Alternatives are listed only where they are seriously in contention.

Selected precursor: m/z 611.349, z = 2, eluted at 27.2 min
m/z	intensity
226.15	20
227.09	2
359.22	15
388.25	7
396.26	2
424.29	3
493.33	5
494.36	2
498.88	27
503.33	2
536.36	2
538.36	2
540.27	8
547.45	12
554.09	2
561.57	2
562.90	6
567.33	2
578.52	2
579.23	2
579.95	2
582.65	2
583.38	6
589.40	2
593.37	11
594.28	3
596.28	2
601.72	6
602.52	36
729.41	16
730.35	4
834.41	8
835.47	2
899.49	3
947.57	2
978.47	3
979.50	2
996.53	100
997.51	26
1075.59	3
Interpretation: PKPGLPEDLQK (confidence 99%)
Theoretical neutral mass: 1220.6765 Da
Bond coverage: 8 of 10
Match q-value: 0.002
Cleavage: one end was not made by the enzyme
Order not shown by the fragments: G4-L5, P6-E7
Identified fragments:
226.15	b2
388.25	y3
493.33	b5
494.36	b5+i
498.88	y9(2+)
503.33	y4
562.90	y10(2+)
602.52	prec-H2O(2+)
729.41	y6
730.35	y6+i
834.41	b8
835.47	b8+i
899.49	y8
947.57	b9
978.47	y9-H2O
996.53	y9
997.51	y9+i
1075.59	b10

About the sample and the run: Conditions of this sample: run type: standard; material: synthetic tryptic peptide pool. Spectra were acquired by CID fragmentation; the instrument was Orbitrap Fusion ETD. MS2 resolution: low (0.5 m/z tolerance). Material: synthetic peptides.